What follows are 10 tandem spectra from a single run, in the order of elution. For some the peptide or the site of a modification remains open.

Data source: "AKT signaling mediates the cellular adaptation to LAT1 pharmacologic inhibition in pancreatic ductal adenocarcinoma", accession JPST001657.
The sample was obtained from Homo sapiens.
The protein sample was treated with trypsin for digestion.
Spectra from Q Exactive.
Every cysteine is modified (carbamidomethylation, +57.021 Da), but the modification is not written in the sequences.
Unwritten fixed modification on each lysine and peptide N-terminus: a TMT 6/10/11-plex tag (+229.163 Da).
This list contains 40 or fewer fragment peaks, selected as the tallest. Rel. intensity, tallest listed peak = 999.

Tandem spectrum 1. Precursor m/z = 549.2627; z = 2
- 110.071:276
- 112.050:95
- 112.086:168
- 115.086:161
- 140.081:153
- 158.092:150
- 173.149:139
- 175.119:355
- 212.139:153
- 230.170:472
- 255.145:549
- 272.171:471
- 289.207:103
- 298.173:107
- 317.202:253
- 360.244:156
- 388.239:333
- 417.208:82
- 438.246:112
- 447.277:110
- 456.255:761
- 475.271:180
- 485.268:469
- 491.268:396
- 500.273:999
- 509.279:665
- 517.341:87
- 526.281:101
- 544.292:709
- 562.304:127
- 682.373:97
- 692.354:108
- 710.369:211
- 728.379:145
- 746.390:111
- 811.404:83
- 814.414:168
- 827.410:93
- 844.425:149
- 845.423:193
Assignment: SASS[Phospho]PSPR (uncertain, 55%); alternatively SASSPS[Phospho]PR (uncertain, 40%)
Assigned peaks (top candidate): imm. R-NH3 112.086 | y1-NH3 158.092 | y1 175.119 | cleaved tag 230.170 | y2-NH3 255.145 | y2 272.171 | a1 289.207 | b1 317.202 | a2 360.244 | b2 388.239 | y4-H2O 438.246 | a3 447.277 | y4 456.255 | b3 475.271 | prec-H3PO4++ 500.273 | b4-H3PO4 544.292 | b6-H3PO4 728.379

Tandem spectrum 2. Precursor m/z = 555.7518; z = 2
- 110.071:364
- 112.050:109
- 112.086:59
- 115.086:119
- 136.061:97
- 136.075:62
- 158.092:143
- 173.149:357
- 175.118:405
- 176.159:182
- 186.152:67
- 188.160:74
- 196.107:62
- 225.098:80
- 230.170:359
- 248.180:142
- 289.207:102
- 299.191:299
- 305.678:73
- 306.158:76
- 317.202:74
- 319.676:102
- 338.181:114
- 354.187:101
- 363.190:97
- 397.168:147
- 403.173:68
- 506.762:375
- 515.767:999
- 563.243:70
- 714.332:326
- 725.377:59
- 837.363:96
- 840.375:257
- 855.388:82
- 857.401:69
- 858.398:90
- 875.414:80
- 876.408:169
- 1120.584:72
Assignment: S[Phospho]PSHSMR (probable, 95%)
Precursor mass error: -0.1 ppm; Share of listed intensity explained: 37%
Assigned peaks: imm. H 110.071 | imm. R-NH3 112.086 | y1-NH3 158.092 | y1 175.118 | cleaved tag 230.170 | y2 306.158 | b5-H3PO4++ 354.187 | b1 397.168 | b5++ 403.173 | prec-H3PO4++ 506.762 | b3-H2O 563.243 | y6 714.332

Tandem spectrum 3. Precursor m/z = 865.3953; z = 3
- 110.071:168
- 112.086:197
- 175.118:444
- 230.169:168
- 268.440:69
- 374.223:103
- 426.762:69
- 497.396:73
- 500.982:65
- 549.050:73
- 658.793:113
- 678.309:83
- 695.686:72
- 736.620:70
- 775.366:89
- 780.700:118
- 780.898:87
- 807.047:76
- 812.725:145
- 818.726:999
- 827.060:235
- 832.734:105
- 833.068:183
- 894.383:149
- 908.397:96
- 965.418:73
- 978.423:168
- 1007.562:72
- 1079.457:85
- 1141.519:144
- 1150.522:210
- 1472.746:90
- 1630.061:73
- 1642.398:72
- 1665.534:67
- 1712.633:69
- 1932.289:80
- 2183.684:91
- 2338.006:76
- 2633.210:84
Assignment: GSSGCSEAGGAGHEEGRAS[Phospho]PLRR (probable, 90%)
Precursor mass error: -0.6 ppm; Share of listed intensity explained: 37%
Assigned peaks: imm. H 110.071 | imm. R-NH3 112.086 | y1 175.118 | cleaved tag 230.169 | b2 374.223 | b5 678.309 | prec-H3PO4+++ 832.734 | prec-H3PO4+++ M+1 833.068 | b7 894.383 | b17++ 908.397 | b8 965.418 | b19-H3PO4++ 978.423 | b10 1079.457

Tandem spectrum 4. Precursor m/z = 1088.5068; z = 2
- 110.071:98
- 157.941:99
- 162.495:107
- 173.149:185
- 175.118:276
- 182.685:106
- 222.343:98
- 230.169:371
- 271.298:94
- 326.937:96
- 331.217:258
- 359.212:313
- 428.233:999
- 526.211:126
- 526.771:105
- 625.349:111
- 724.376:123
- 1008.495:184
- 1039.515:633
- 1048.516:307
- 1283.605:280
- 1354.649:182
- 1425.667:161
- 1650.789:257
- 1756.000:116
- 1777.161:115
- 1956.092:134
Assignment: ES[Phospho]PGAAATSSSGPQAQQHR (probable, 90%)
Precursor mass error: +3.8 ppm; Share of listed intensity explained: 72%
Assigned peaks: imm. H 110.071 | y1 175.118 | cleaved tag 230.169 | a1 331.217 | b1 359.212 | b2-H3PO4 428.233 | b2 526.211 | b6-H3PO4 724.376 | y9 1008.495 | prec-H3PO4++ 1039.515 | y12 1283.605 | y13 1354.649 | y14 1425.667 | y17 1650.789

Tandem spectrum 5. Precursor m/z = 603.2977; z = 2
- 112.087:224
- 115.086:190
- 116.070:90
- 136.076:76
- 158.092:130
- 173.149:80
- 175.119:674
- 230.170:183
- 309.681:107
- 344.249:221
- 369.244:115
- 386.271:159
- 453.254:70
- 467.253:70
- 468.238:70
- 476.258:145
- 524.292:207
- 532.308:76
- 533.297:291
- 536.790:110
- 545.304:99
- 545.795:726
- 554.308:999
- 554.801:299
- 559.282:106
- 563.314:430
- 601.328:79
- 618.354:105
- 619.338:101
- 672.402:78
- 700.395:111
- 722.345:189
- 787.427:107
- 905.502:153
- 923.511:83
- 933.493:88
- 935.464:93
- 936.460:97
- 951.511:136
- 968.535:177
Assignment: RYS[Phospho]VSER (favoured, 70%); alternatively RYSVS[Phospho]ER (outside chance, 25%)
Assigned peaks (top candidate): imm. R-NH3 112.087 | imm. Y 136.076 | y1-NH3 158.092 | y1 175.119 | cleaved tag 230.170 | b1 386.271 | b6-H3PO4++ 467.253 | b2-NH3 532.308 | prec-H3PO4++ 554.308 | y5-H3PO4 559.282 | b3-H3PO4 618.354 | y6-H3PO4 722.345 | b6-H3PO4 933.493

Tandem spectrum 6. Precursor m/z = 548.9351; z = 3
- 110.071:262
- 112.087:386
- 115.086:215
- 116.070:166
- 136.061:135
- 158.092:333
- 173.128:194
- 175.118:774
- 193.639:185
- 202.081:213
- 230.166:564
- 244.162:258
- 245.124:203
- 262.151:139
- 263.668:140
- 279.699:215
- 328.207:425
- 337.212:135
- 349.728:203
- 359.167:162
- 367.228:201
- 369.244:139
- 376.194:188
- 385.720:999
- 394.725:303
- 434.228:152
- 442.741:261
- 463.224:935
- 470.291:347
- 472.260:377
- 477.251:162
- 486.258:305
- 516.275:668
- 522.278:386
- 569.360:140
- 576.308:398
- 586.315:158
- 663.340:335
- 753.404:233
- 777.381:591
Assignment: RTVS[Phospho]DNSLSNSR (secure, 99%)
Precursor mass error: +0.2 ppm; Share of listed intensity explained: 67%
Assigned peaks: imm. R-NH3 112.087 | y1-NH3 158.092 | y1 175.118 | b1++ 193.639 | internal NS 202.081 | b2++ 244.162 | y2-NH3 245.124 | y2 262.151 | b4-H3PO4++ 328.207 | y3-NH3 359.167 | y3 376.194 | b5-H3PO4++ 385.720 | b6-H3PO4++ 442.741 | y4 463.224 | b2-NH3 470.291 | b7-H3PO4++ 486.258 | prec-H3PO4+++ 516.275 | b3-NH3 569.360 | y5 576.308 | b9-H3PO4++ 586.315 | y6 663.340 | y7 777.381

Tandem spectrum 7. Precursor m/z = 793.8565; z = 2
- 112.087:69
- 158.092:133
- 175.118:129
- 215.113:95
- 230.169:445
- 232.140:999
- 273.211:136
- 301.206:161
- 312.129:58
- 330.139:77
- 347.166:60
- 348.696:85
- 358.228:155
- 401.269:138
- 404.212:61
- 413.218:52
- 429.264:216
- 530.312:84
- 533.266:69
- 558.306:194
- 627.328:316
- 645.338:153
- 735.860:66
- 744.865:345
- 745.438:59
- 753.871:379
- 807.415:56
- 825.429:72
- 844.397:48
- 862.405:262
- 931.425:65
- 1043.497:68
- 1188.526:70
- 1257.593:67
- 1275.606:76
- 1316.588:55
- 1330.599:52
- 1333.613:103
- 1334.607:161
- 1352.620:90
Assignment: AGAES[Phospho]PTMSVDGR (probable, 85%); alternatively AGAESPT[Phospho]MSVDGR (outside chance, 15%)
Precursor mass error: -1.6 ppm; Share of listed intensity explained: 75%
Assigned peaks (top candidate): imm. R-NH3 112.087 | y1-NH3 158.092 | y1 175.118 | y2-NH3 215.113 | cleaved tag 230.169 | y2 232.140 | a1 273.211 | b1 301.206 | y3-NH3 330.139 | y3 347.166 | b2 358.228 | a3 401.269 | b3 429.264 | a4 530.312 | y5 533.266 | b4 558.306 | b5-H3PO4 627.328 | prec-H3PO4++ 744.865 | b7-H3PO4 825.429 | y8-H2O 844.397 | y8 862.405 | y9-H3PO4 931.425 | b9-H3PO4 1043.497 | y12-H3PO4 1188.526 | b11-H3PO4 1257.593

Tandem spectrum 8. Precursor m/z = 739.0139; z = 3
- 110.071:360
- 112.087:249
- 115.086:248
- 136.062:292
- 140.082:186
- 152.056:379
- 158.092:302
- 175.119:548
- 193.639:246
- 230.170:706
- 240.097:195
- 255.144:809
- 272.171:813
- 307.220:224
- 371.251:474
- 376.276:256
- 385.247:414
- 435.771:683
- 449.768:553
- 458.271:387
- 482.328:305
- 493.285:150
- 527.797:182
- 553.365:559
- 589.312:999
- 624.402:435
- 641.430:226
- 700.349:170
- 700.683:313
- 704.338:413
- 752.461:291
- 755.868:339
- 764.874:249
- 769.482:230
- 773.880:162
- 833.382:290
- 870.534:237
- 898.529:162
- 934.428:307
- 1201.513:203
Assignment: RLAAQESS[Phospho]ETEDMSVPR (probable, 90%); alternatively RLAAQES[Phospho]SETEDMSVPR (outside chance, 5%)
Precursor mass error: +0.4 ppm; Share of listed intensity explained: 69%
Assigned peaks (top candidate): imm. R-NH3 112.087 | y1-NH3 158.092 | y1 175.119 | b1++ 193.639 | cleaved tag 230.170 | y2-NH3 255.144 | y2 272.171 | b5++ 385.247 | b6++ 449.768 | y4 458.271 | b2-NH3 482.328 | b7++ 493.285 | b8-H3PO4++ 527.797 | b3-NH3 553.365 | y5 589.312 | b4-NH3 624.402 | b4 641.430 | y6 704.338 | b5-NH3 752.461 | b12-H3PO4++ 764.874 | b5 769.482 | y7 833.382 | a6 870.534 | b6 898.529 | y8 934.428

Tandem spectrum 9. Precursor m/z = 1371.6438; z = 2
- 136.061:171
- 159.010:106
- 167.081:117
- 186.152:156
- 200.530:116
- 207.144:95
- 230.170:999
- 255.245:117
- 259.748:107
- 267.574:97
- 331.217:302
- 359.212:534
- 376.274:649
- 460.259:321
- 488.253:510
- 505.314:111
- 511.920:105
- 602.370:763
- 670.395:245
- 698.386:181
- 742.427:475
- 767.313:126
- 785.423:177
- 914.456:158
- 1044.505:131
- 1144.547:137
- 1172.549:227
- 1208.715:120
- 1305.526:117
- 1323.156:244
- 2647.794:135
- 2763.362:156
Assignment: EEPLSEEEPCTSTAIAS[Phospho]PEK (secure, 99%)
Precursor mass error: -1.1 ppm; Share of listed intensity explained: 72%
Assigned peaks: cleaved tag 230.170 | a1 331.217 | b1 359.212 | y1 376.274 | a2 460.259 | b2 488.253 | y2 505.314 | y3 602.370 | a4 670.395 | b4 698.386 | y5-H3PO4 742.427 | b5 785.423 | b6 914.456 | a8 1144.547 | b8 1172.549

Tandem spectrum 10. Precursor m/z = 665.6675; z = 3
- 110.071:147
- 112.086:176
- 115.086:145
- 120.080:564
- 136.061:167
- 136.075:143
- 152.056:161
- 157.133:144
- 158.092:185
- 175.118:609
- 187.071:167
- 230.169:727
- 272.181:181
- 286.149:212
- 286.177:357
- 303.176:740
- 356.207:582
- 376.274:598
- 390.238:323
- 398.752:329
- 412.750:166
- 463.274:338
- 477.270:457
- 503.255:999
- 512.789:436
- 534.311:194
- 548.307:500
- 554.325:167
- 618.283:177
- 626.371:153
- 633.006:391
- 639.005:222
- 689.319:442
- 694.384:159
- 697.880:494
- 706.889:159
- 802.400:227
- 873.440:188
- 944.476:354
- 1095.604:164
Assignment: GQRAS[Phospho]LEAAIADAEQR (secure, 99%)
Precursor mass error: +1.1 ppm; Share of listed intensity explained: 68%
Assigned peaks: imm. R-NH3 112.086 | y1-NH3 158.092 | y1 175.118 | internal AD 187.071 | cleaved tag 230.169 | y2-NH3 286.149 | b3++ 286.177 | y2 303.176 | b5-H3PO4++ 356.207 | b6-H3PO4++ 412.750 | b7-H3PO4++ 477.270 | y4 503.255 | b8-H3PO4++ 512.789 | b9-H3PO4++ 548.307 | b3-NH3 554.325 | y5 618.283 | prec-H3PO4+++ 633.006 | y6 689.319 | b12-H3PO4++ 697.880 | y7 802.400 | y8 873.440 | y9 944.476 | b9-H3PO4 1095.604